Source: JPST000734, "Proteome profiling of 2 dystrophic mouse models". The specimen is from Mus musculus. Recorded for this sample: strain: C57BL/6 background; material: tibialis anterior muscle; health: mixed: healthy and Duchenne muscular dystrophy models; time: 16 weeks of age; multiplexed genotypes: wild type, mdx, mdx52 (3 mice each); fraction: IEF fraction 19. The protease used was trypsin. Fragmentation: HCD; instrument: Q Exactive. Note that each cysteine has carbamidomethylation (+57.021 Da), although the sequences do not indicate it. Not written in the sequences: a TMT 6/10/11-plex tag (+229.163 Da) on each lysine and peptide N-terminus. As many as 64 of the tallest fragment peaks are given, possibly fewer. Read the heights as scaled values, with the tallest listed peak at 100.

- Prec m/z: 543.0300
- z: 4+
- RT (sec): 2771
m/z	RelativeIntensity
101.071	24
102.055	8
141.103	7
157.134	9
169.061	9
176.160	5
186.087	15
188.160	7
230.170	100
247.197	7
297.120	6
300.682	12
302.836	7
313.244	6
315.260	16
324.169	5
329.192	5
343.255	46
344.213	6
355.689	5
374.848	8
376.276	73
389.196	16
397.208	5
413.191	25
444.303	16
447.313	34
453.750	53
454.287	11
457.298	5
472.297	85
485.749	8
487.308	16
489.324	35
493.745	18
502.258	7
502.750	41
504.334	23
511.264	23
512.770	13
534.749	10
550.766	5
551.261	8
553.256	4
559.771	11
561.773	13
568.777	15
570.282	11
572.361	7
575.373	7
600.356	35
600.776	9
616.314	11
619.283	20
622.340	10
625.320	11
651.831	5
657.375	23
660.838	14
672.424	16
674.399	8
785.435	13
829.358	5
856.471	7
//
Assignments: 376.276 y1 +K; 504.334 y2 +Q; 575.373 y3 +A; 672.424 y4 +P; 600.776 y8(2+); 343.255 b1 +L; 472.297 b2 +E; 600.356 b3 +Q; 657.375 b4 +G; 785.435 b5 +Q; 856.471 b6 +A; 487.308 y2-17; 568.777 y8-64(2+); 454.287 b2-18; 315.260 a1; 444.303 a2; 572.361 a3; 101.071 immonium Q; 102.055 immonium E; 230.170 cleaved tag
Candidates, best first:
* LEQGQAIDDLM(ox)PAQK plus a calcium ion in place of two protons (+37.947 Da), site not determined [fairly high]
Source protein: Creatine kinase B-type (Ckb, Q04447) | Organism: Mus musculus | Measured neutral mass: 2168.091 Da